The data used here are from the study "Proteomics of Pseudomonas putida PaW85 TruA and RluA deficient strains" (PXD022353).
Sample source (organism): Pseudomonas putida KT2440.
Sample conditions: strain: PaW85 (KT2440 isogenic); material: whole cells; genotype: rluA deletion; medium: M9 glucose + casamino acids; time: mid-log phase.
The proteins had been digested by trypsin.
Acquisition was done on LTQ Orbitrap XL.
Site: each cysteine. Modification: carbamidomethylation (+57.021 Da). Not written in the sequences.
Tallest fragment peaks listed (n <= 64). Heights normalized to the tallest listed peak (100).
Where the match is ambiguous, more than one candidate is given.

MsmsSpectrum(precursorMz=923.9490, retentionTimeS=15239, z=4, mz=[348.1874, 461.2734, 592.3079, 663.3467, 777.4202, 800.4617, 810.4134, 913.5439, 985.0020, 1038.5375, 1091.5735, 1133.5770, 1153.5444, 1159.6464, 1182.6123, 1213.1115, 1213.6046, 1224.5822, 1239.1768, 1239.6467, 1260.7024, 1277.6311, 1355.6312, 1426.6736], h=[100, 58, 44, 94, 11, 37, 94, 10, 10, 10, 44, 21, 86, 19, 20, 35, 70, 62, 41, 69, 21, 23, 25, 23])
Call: GSLYVTRPTLATYANNAENTQAMADDLFAMIGSGK selected as M+1
Conf.: 0.90
Also possible: none close
Modified residues: none
Molecular formula: C159H251N43O54S2
Theoretical neutral mass: 3690.7658 Da
Explained intensity: 65%
Order taken from the database: G1-R7, P8-A11, Y13-Q21, D26-L27, G32-K35
Fragment annotation: 348.1874 y4; 461.2734 y5; 592.3079 y6; 663.3467 y7; 777.4202 b7; 810.4134 y8; 1038.5375 y10; 1133.5770 b21^2; 1153.5444 y11; 1159.6464 b11; 1224.5822 y12; 1260.7024 b12; 1355.6312 y13; 1426.6736 y14